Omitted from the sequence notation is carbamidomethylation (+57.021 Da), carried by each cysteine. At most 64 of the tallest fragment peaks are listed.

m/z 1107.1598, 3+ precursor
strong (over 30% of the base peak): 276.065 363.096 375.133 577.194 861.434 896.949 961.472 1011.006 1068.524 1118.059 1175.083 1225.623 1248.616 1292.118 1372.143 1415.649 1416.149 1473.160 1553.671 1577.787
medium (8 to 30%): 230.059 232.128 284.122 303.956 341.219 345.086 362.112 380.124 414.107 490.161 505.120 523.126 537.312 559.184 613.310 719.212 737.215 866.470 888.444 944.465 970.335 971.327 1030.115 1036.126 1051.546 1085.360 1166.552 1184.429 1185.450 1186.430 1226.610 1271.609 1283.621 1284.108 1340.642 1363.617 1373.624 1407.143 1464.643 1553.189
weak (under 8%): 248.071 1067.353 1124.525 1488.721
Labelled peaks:
537.312	y4
866.470	y7 +SLE
1051.546	y9 +GQ
1225.623	y11 +SS
613.310	y11++
1340.642	y12 +D
861.434	y15++ +PRQ
896.949	y16++ +A
961.472	y17++ +E
1011.006	y18++ +V
1068.524	y19++ +D
1118.059	y20++ +V
1175.083	y21++ +N
1248.616	y22++ +F
1292.118	y23++ +S
1372.143	y24++ +C
1415.649	y25++ +S
1473.160	y26++ +D
1553.189	y27++ +C
375.133	b3 +DVC
490.161	b4 +D
577.194	b5 +S
737.215	b6 +C
971.327	b8 +SF
1085.360	b9 +N
1184.429	b10 +V
888.444	y16-NH3++
1166.552	y21-NH3++
1283.621	y23-NH3++
1363.617	y24-NH3++
1407.143	y25-NH3++
1464.643	y26-NH3++
559.184	b5-H2O
719.212	b6-H2O
1067.353	b9-H2O
230.059	internal SC-H2O
248.071	internal SC
276.065	internal CD
345.086	internal CDS-H2O
363.096	internal CDS
523.126	internal CDSC
1416.149	y25++ M+1
Proposed sequence: DVCDSCSFNVDVEAPRQDSSGQSLESFKR
Confidence in the match: 99%
PTMs: only the fixed ones
Elemental formula: C135H211N41O53S2
Precursor error: +1.8 ppm
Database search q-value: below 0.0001
Protein match: Myosin-binding protein C, fast-type (Mybpc2, Q5XKE0)
Precursor neutral mass: 3318.458 Da

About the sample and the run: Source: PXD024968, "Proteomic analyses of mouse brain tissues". organism=Mus musculus. Proteins were subjected to digestion with trypsin. Peptides were fragmented with HCD and the spectra were recorded on Q Exactive HF.